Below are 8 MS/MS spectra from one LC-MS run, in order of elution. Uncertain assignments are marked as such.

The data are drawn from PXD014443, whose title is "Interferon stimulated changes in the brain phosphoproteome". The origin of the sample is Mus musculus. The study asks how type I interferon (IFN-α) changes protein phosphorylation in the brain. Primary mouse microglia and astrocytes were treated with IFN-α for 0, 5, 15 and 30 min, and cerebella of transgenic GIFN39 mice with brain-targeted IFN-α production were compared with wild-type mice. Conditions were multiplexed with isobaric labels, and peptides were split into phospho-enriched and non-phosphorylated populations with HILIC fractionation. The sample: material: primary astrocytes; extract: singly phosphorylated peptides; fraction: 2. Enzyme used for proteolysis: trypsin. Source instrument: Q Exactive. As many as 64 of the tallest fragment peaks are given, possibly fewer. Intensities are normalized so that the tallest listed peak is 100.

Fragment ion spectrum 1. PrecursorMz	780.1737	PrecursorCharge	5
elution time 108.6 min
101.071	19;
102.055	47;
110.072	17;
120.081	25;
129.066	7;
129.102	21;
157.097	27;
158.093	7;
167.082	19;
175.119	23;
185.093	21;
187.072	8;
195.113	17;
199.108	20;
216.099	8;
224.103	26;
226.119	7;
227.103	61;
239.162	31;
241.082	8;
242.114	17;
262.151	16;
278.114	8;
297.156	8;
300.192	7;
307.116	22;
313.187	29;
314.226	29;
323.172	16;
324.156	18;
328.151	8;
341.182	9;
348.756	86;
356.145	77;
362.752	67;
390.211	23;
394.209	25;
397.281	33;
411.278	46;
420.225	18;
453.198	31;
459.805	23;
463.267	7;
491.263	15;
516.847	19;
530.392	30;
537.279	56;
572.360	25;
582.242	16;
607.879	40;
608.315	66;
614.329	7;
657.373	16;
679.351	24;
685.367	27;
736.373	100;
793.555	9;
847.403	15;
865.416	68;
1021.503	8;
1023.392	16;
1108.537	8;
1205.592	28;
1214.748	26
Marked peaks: 101.071 imm. Q | 102.055 imm. E | 120.081 imm. F | 129.066 int(GA) | 129.102 int(GV-CO) | 157.097 int(GV) | 158.093 y1-NH3 | 167.082 int(PS-H2O) | 175.119 y1 | 185.093 int(PS) | 187.072 int(EG) | 195.113 int(PP) | 199.108 int(PE-CO) | 216.099 int(QS) | 224.103 int(PSG-H2O) | 226.119 int(PQ) | 227.103 int(PE) | 242.114 int(PSG) | 262.151 y2 | 297.156 int(PQA) | 314.226 b3^2 | 323.172 int(PPQ) | 324.156 int(PPE) | 341.182 int(PSGV) | 356.145 int(PEE) | 362.752 b4^2 | 390.211 y3 | 394.209 int(PPQA) | 411.278 b5^2 | 420.225 int(PPPQ) | 453.198 int(PPEE) | 459.805 b6^2 | 491.263 int(PPPQA) | 530.392 b2 | 537.279 y4 | 572.360 b8^2 | 582.242 int(PPEEE) | 607.879 b9^2 | 608.315 y5 | 614.329 int(PPPPPQ) | 679.351 y6 | 736.373 y7 | 847.403 y8-H2O | 865.416 y8 | 1021.503 y10 | 1108.537 y11 | 1205.592 y12 | 1214.748 b9
Call: (itraq4)-K(itraq4)LPPPPPQAPPEEENES(ph)EPEEPSGVEGAAFQSR picked at isotope +2 (prob. 85%); alternatively (itraq4)-K(itraq4)LPPPPPQAPPEEEN(deam)ES(ph)EPEEPSGVEGAAFQSR picked at isotope +1 (prob. 10%)
Bonds covered: 18 of 32
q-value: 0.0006
Protein match: Lysine-specific histone demethylase 1A (Kdm1a, Q6ZQ88)
Observed mass: 3895.832 Da (M+2 peak)

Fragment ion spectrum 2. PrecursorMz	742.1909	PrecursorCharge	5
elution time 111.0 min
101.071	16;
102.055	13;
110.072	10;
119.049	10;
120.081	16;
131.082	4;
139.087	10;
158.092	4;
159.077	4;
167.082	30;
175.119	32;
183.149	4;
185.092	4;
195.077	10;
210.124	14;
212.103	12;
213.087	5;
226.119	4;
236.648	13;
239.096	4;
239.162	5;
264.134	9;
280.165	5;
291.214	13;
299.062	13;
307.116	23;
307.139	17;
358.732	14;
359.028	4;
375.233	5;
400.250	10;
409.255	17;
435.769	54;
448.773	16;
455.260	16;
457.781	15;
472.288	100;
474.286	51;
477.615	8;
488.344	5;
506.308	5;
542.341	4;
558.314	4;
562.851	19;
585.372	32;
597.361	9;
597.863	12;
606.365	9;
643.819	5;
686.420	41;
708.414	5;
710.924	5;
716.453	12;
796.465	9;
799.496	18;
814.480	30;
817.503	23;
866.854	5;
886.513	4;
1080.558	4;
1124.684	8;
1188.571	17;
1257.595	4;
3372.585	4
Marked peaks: 101.071 imm. Q | 102.055 imm. E | 131.082 int(SA-CO) | 158.092 y1-NH3 | 159.077 int(SA) | 167.082 int(PS-H2O) | 175.119 y1 | 185.092 int(PS) | 212.103 int(GPG) | 226.119 int(PQ) | 236.648 y4^2 | 358.732 b4^2 | 375.233 y3 | 400.250 b5-H2O^2 | 409.255 b5^2 | 448.773 b6-H2O^2 | 455.260 y4-NH3 | 457.781 b6^2 | 472.288 y4 | 488.344 b2 | 506.308 b7^2 | 562.851 b8^2 | 585.372 y5 | 597.361 b9-H2O^2 | 597.863 b9-H2O^2 isotope | 606.365 b9^2 | 686.420 y6 | 716.453 b4 | 796.465 y7-H2O | 799.496 b5-H2O | 814.480 y7 | 817.503 b5 | 1080.558 y21^2 | 1124.684 b8
Call: (itraq4)-AK(itraq4)VETPPLSAS(ph)PPQQRPPGPGTGDSAQTLPSLR picked at isotope +1 (prob. 65%); alternatively (itraq4)-AK(itraq4)VETPPLS(ph)ASPPQQRPPGPGTGDSAQTLPSLR picked at isotope +1 (prob. 20%)
Protein match: TSC22 domain family protein 4 (Tsc22d4, Q9EQN3)
Observed mass: 3705.918 Da (M+1 peak)

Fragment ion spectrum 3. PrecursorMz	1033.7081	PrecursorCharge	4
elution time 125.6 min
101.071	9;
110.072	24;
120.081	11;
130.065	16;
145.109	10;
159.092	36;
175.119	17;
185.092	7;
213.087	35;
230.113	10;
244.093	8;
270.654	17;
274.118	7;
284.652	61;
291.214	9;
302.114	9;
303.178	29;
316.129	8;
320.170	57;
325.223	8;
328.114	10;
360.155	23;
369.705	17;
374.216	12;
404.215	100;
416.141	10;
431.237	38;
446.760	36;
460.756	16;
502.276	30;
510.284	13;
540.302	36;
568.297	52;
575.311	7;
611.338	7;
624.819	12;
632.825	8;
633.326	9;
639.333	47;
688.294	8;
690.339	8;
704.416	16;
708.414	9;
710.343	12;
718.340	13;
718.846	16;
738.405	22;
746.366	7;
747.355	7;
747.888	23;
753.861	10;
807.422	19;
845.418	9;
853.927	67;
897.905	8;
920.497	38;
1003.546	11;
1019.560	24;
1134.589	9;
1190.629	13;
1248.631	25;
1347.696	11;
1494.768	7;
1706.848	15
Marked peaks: 101.071 imm. Q | 110.072 imm. H | 120.081 imm. F | 145.109 tag ion | 159.092 imm. W | 175.119 y1 | 185.092 int(DP-CO) | 213.087 int(DP) | 230.113 int(TQ) | 244.093 int(QD) | 274.118 int(DW-CO) | 284.652 b5^2 | 302.114 int(DW) | 303.178 b2 | 316.129 int(WE) | 320.170 b6^2 | 328.114 int(DPD) | 360.155 int(PDF) | 369.705 b7^2 | 374.216 b3 | 404.215 b8-H3PO4^2 | 416.141 int(QDDG) | 431.237 b4 | 510.284 y7^2 | 540.302 a5 | 568.297 b5 | 575.311 b11-H3PO4^2 | 611.338 a6 | 624.819 y9^2 | 632.825 b12-H3PO4^2 | 633.326 b12-H3PO4^2 isotope | 639.333 b6 | 688.294 int(PDFVND) | 690.339 b13-H3PO4^2 | 704.416 y4 | 718.846 b14-H3PO4^2 | 738.405 b7 | 747.355 b15-H3PO4^2 | 747.888 y11^2 | 807.422 b8-H3PO4 | 845.418 y13-NH3^2 | 853.927 y13^2 | 897.905 b18-H3PO4^2 | 920.497 y6 | 1019.560 y7 | 1134.589 y8 | 1248.631 y9 | 1347.696 y10 | 1494.768 y11 | 1706.848 y13
Call: (itraq4)-ASAGHAVS(ph)ITQDDGGADDWETDPDFVNDVSEK(itraq4)EQR picked at isotope +2 (prob. 95%)
Bonds covered: 15 of 34
Protein match: Src substrate cortactin (Cttn, Q60598)
Observed mass: 4130.803 Da (M+2 peak)

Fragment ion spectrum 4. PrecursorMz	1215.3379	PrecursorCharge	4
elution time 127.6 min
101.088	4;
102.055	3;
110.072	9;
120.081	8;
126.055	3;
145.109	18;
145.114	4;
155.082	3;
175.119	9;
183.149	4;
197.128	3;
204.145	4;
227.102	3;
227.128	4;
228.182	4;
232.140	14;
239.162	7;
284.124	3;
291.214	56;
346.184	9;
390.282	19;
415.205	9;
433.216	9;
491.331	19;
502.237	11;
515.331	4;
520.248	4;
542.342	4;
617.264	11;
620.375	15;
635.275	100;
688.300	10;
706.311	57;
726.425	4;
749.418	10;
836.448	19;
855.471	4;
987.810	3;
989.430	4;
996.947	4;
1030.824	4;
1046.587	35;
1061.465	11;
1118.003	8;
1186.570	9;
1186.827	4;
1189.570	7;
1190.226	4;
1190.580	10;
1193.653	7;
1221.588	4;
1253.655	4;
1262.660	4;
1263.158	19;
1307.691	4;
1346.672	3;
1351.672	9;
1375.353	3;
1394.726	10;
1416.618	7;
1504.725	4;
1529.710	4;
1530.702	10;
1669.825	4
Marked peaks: 102.055 imm. E | 120.081 imm. F | 145.109 tag ion | 155.082 int(PG) | 197.128 int(PV) | 204.145 a1 | 232.140 b1 | 284.124 int(DAP) | 291.214 y1 | 346.184 b2 | 390.282 y2 | 415.205 b3-H2O | 433.216 b3 | 491.331 y3 | 502.237 b4-H2O | 515.331 int(K(itraq4)EI) | 520.248 b4 | 617.264 b5-H2O | 620.375 y4 | 635.275 b5 | 688.300 b6-H2O | 706.311 b6 | 726.425 int(PVEQK(itraq4)) | 749.418 y5 | 836.448 y6 | 855.471 int(PVEQK(itraq4)E) | 989.430 b9 | 996.947 b17-H3PO4^2 | 1046.587 y8 | 1061.465 b18-H3PO4^2 | 1118.003 b19-H3PO4^2 | 1193.653 y9 | 1253.655 y20-H2O^2 | 1262.660 y20^2 | 1263.158 y20^2 isotope | 1307.691 y10 | 1394.726 y11 | 1529.710 b24^2
Call: (itraq4)-SNSSDAPGEES(ph)SSETEK(itraq4)EIPVEQK(itraq4)EGAFSNFPISEETVK(itraq4) picked at isotope +2 (prob. 30%); alternatively (itraq4)-SNSSDAPGEESS(ph)SETEK(itraq4)EIPVEQK(itraq4)EGAFSNFPISEETVK(itraq4) picked at isotope +2 (prob. 25%); alternatively (itraq4)-SNSSDAPGEESSS(ph)ETEK(itraq4)EIPVEQK(itraq4)EGAFSNFPISEETVK(itraq4) picked at isotope +2 (prob. 25%); alternatively (itraq4)-SNSSDAPGEESSSET(ph)EK(itraq4)EIPVEQK(itraq4)EGAFSNFPISEETVK(itraq4) picked at isotope +2 (prob. 15%)
Protein match: Nucleolar RNA helicase 2 (Ddx21, Q9JIK5)
Observed mass: 4857.322 Da (M+2 peak)

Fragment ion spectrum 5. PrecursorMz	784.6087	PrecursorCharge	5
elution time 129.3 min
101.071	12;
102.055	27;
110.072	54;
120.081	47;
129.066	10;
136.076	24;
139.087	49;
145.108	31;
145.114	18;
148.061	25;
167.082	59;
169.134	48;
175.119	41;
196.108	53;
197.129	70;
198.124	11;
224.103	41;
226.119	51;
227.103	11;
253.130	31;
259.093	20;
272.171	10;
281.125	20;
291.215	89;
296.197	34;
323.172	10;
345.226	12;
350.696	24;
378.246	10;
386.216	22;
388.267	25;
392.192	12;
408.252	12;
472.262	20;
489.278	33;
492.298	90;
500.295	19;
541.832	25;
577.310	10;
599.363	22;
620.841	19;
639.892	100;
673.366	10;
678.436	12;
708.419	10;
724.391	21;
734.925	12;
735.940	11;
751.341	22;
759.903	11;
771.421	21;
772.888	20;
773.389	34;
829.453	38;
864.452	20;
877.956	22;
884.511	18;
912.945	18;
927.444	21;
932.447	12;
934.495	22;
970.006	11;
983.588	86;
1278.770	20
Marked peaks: 101.071 imm. Q | 102.055 imm. E | 110.072 imm. H | 145.108 tag ion | 291.215 y1 | 296.197 int(PVV) | 323.172 int(PPQ) | 345.226 b2 | 408.252 y4^2 | 489.278 b4 | 492.298 y6^2 | 541.832 y7^2 | 639.892 y9^2 | 673.366 b6 | 678.436 y3 | 772.888 b14-H3PO4^2 | 773.389 b14-H3PO4^2 isotope | 829.453 b8 | 877.956 b16-H3PO4^2 | 934.495 b17-H3PO4^2 | 983.588 y6 | 1278.770 y9
Call: (itraq4)-SISGPSVGVMEMRS(ph)PLLAGGS(ph)PPQPVVPAHK(itraq4)DK(itraq4) picked at isotope +1 (prob. 85%)
Bonds covered: 10 of 32
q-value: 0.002
Protein match: Nucleoporin NUP35 (Nup35, Q8R4R6)
Observed mass: 3918.007 Da (M+1 peak)

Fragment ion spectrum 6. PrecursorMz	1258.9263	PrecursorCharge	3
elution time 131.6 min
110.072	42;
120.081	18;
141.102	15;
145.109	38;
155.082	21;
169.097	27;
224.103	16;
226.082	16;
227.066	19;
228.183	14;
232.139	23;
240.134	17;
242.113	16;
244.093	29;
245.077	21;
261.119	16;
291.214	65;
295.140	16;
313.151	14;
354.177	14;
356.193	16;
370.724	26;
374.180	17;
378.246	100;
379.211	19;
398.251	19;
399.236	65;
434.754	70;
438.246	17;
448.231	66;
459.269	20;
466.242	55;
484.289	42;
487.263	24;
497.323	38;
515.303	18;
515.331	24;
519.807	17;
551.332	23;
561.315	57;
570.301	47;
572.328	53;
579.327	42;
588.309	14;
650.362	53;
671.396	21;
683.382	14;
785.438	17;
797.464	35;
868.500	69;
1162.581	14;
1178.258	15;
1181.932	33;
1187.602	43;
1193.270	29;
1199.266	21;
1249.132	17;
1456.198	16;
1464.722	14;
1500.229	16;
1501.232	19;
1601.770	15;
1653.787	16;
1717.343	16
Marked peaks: 110.072 imm. H | 120.081 imm. F | 145.109 tag ion | 232.139 b1 | 291.214 y1 | 295.140 int(PSQ-H2O) | 313.151 int(PSQ) | 378.246 y2 | 379.211 b2 | 438.246 a3 | 448.231 b3-H2O | 466.242 b3 | 515.303 y3 | 551.332 a4 | 561.315 b4-H2O | 572.328 y4 | 579.327 b4 | 650.362 b5 | 671.396 y5 | 785.438 y6 | 1464.722 y12-H2O
Call: (itraq4)-SFSLAS(ph)SGNS(ph)PISQRRPSQNAMSFFNVGHSK(itraq4) picked at isotope +1 (prob. 20%); alternatively (itraq4)-SFSLASS(ph)GNS(ph)PISQRRPSQNAMSFFNVGHSK(itraq4) picked at isotope +1 (prob. 15%); alternatively (itraq4)-SFSLAS(ph)SGNSPISQRRPSQNAMS(ph)FFNVGHSK(itraq4) picked at isotope +1 (prob. 10%); alternatively (itraq4)-SFSLASS(ph)GNSPISQRRPSQNAMS(ph)FFNVGHSK(itraq4) picked at isotope +1 (prob. 5%)
Observed mass: 3773.757 Da (M+1 peak)

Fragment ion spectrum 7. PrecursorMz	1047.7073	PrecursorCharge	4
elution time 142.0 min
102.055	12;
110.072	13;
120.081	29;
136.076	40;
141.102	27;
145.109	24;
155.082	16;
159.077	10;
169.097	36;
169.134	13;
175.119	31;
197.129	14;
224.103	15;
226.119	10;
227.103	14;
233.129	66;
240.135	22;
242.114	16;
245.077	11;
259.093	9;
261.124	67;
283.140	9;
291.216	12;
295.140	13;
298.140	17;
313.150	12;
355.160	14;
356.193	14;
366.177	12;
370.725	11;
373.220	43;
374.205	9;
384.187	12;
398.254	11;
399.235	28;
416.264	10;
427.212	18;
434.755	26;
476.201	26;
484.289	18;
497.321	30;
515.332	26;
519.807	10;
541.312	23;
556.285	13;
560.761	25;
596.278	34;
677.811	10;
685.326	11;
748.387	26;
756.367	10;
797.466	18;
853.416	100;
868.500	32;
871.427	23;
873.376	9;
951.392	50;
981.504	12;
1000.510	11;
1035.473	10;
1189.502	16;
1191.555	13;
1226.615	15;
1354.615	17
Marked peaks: 102.055 imm. E | 120.081 imm. F | 136.076 imm. Y | 141.102 int(PA-CO) | 145.109 tag ion | 169.097 int(PA) | 175.119 y1 | 233.129 int(PY-CO) | 245.077 int(DE) | 259.093 int(EE) | 261.124 int(PY) | 298.140 int(PAE) | 356.193 y3-NH3 | 373.220 y3 | 374.205 int(LPY) | 427.212 y8-H3PO4^2 | 476.201 y8^2 | 556.285 y5-H3PO4 | 560.761 b8^2 | 596.278 b9^2 | 677.811 b10^2 | 685.326 y6-H3PO4 | 748.387 b5 | 756.367 y7-H3PO4 | 853.416 y8-H3PO4 | 873.376 b13^2 | 951.392 y8 | 1191.555 b9 | 1226.615 y11-H3PO4 | 1354.615 b10
Call: (itraq4)-RANFDEENAYFEDEEEDSSNVDLPYIPAENS(ph)PTR picked at isotope +1 (prob. 80%); alternatively (itraq4)-RANFDEENAYFEDEEEDSSN(deam)VDLPYIPAENS(ph)PTR (prob. 10%)
Protein match: ATP-dependent RNA helicase DDX42 (Ddx42, Q810A7)
Observed mass: 4186.800 Da (M+1 peak)

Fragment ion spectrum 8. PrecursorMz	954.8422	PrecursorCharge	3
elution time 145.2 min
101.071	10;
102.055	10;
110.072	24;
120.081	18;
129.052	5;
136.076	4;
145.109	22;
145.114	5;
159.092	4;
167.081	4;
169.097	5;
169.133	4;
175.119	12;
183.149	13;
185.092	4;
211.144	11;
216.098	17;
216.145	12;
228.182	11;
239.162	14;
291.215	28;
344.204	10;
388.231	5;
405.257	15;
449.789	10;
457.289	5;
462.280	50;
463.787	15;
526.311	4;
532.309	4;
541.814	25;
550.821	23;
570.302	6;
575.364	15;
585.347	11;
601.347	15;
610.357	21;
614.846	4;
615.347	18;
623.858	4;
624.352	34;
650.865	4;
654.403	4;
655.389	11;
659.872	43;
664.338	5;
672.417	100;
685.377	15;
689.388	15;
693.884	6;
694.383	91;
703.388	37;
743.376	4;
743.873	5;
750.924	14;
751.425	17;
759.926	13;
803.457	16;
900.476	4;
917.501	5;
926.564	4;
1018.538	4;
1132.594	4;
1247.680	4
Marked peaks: 101.071 imm. Q | 120.081 imm. F | 145.109 tag ion | 183.149 int(PI-CO) | 211.144 int(PI) | 216.098 int(QS) | 216.145 b1 | 291.215 y1 | 344.204 b2 | 388.231 y2-NH3 | 405.257 y2 | 457.289 b3 | 462.280 y3 | 463.787 b6-H3PO4^2 | 526.311 b4-H3PO4 | 550.821 b8-H3PO4^2 | 575.364 y4 | 624.352 b9-H3PO4^2 | 655.389 y5-NH3 | 659.872 b10-H3PO4^2 | 664.338 b9-H2O^2 | 672.417 y5 | 703.388 b11-H3PO4^2 | 743.376 b11-H2O^2 | 743.873 b11-H2O^2 isotope | 759.926 b12-H3PO4^2 | 803.457 y6 | 900.476 y7-NH3 | 917.501 y7 | 926.564 b6-H3PO4 | 1018.538 y8 | 1132.594 y9
Call: (itraq4)-AQLS(ph)K(itraq4)QSSFASLLNTNMPIGNK(itraq4) picked at isotope +1 (prob. 90%)
Bonds covered: 12 of 21
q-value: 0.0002
Protein match: Ubiquitin carboxyl-terminal hydrolase 34 (Usp34, Q6ZQ93)
Observed mass: 2861.505 Da (M+1 peak)